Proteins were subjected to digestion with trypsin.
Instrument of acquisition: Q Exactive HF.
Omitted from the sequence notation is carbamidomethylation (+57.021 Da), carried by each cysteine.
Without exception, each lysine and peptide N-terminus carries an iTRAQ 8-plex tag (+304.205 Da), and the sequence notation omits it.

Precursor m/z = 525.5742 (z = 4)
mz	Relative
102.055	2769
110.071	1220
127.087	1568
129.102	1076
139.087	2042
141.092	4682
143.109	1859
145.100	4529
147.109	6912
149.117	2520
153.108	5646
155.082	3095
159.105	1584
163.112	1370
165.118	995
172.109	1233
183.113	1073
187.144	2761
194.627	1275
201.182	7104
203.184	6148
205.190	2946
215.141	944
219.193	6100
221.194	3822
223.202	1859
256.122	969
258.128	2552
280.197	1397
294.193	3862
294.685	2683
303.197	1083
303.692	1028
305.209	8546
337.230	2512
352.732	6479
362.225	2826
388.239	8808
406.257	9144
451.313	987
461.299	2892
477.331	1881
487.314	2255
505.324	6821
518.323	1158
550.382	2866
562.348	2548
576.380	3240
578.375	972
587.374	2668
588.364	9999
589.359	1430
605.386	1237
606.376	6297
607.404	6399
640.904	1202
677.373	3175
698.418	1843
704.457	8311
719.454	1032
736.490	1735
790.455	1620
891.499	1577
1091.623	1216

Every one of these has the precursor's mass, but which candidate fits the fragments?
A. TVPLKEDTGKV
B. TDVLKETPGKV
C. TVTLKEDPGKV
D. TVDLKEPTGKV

Answer: C
Matched b and y ion counts: 4 for A, 6 for B, 11 for C and 4 for D.

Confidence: very high, 99%
Peak labels: imm(E) (102.06); tag ion (305.21); y4 2+ (352.73); b1 (406.26); a2 (477.33); b2-H2O (487.31); b2 (505.32); y2 (550.38); b5 2+ (576.38); a3 (578.38); PGK internal (587.37); b3-H2O (588.36); b3 (606.38); y3 (607.40); b6 2+ (640.90); KED internal (677.37); b7 2+ (698.42); y4 (704.46); b4 (719.45); LKED internal (790.46)